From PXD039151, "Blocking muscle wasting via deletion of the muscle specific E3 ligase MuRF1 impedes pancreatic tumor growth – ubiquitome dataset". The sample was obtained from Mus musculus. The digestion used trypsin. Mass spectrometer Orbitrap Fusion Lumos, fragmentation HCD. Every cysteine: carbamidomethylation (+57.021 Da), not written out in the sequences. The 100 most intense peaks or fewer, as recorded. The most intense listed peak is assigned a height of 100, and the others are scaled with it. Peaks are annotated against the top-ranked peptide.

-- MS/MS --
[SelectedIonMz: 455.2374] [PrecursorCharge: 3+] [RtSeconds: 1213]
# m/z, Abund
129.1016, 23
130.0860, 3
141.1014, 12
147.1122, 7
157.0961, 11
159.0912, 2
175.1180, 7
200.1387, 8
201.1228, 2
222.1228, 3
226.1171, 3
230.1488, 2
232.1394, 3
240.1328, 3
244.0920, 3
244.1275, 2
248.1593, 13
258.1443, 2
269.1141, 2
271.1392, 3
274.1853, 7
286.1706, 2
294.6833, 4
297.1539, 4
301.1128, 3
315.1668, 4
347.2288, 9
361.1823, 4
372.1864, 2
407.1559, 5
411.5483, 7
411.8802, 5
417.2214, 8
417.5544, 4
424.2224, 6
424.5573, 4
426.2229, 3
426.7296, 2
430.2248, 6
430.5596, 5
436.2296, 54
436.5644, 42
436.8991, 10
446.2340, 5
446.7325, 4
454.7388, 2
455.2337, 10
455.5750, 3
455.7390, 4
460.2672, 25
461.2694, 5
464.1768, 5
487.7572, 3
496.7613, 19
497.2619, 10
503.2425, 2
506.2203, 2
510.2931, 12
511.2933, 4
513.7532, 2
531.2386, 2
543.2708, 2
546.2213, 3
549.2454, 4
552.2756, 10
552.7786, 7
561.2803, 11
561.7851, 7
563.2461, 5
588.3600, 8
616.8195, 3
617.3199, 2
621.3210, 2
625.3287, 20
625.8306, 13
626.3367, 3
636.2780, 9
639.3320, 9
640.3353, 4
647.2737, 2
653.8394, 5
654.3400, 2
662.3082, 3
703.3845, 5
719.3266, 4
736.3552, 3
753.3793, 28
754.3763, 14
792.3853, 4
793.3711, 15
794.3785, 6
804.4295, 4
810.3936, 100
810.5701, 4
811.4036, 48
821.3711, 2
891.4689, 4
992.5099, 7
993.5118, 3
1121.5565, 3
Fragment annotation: y1 at 175.1180, y2 at 274.1853, y3 at 460.2672, y4 at 588.3600, y4²⁺ at 294.6833, y5 at 703.3845, y6 at 804.4295, y7 at 891.4689, y7²⁺ at 446.2340, y8 at 992.5099, y8²⁺ at 496.7613, y9 at 1121.5565, y9²⁺ at 561.2803, b2 at 372.1864, y3-NH3²⁺ at 222.1228, y4-NH3²⁺ at 286.1706, y8-H2O²⁺ at 487.7572, y9-H2O²⁺ at 552.2756, precursor³⁺ at 455.2337, imm(W) at 159.0912, y7²⁺ 13C at 446.7325, y3 13C at 461.2694, y8²⁺ 13C at 497.2619, y9-H2O²⁺ 13C at 552.7786, y9²⁺ 13C at 561.7851, y8 13C at 993.5118
Proposed peptide: K[+114.0429]ETSTDKWVR
Conf.: 0.99
Modifications: a diglycine remnant of ubiquitin on K1; Theoretical neutral mass: 1362.6892 Da; Precursor mass error: +0.9 ppm; Bonds covered: 9 of 9; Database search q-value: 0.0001; Measured neutral mass: 1362.690 Da; Order not fixed by the main ion series: none